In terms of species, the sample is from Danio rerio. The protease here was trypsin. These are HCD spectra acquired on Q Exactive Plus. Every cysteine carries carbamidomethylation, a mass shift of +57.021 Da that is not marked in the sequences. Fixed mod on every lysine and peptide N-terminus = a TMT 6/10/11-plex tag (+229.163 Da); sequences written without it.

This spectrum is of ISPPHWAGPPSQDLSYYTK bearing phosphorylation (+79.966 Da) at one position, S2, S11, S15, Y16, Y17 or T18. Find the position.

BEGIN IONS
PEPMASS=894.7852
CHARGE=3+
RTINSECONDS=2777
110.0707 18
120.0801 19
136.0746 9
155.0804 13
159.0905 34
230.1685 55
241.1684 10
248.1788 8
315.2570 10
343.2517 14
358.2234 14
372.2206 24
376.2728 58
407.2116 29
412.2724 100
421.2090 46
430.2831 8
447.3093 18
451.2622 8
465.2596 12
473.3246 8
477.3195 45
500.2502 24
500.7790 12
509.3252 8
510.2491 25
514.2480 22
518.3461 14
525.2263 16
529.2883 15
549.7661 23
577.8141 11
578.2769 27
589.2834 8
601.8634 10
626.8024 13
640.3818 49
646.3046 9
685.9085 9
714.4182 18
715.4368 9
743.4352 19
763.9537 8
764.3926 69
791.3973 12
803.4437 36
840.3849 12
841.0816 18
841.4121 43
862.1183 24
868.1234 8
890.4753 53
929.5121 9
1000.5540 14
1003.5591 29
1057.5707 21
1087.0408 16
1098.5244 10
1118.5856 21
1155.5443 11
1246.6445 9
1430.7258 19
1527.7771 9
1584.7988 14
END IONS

The site turns out to be S2: IS(ph)PPHWAGPPSQDLSYYTK. The signal assigned to b5++ at 421.2090, y11++ at 764.3926 and b5 at 841.4121 is compatible with S2 and not with S11. Supporting ion data: b5++ at 421.2090, y11++ at 764.3926 and y5 at 890.4753. Fit: S2, not S15. The evidence from b5++ at 421.2090, y11++ at 764.3926 and y5 at 890.4753 fits S2 and not Y16.

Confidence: 99%
Interpreted peaks: H immonium 110.0707 | Y immonium 136.0746 | int. GP 155.0804 | W immonium 159.0905 | cleaved tag 230.1685 | a1 315.2570 | b1 343.2517 | b5-H3PO4++ 372.2206 | y1 376.2728 | b2-H3PO4 412.2724 | b5++ 421.2090 | b6-H3PO4++ 465.2596 | y2 477.3195 | b7-H3PO4++ 500.7790 | b3-H3PO4 509.3252 | b2 510.2491 | b6++ 514.2480 | int. PPSQD 525.2263 | b8-H3PO4++ 529.2883 | b7++ 549.7661 | b9-H3PO4++ 577.8141 | b8++ 578.2769 | int. PPHWA 589.2834 | b9++ 626.8024 | y3 640.3818 | int. PPHWAG 646.3046 | b5-H3PO4 743.4352 | y11++ 764.3926 | b13-H3PO4++ 791.3973 | y4 803.4437 | b13++ 840.3849 | b5 841.4121 | prec-H3PO4+++ 862.1183 | y5 890.4753 | b6-H3PO4 929.5121 | b7-H3PO4 1000.5540 | y6 1003.5591 | b8-H3PO4 1057.5707 | y17++ 1087.0408 | b7 1098.5244 | y7 1118.5856 | b8 1155.5443 | y8 1246.6445 | y10 1430.7258 | y11 1527.7771 | y12 1584.7988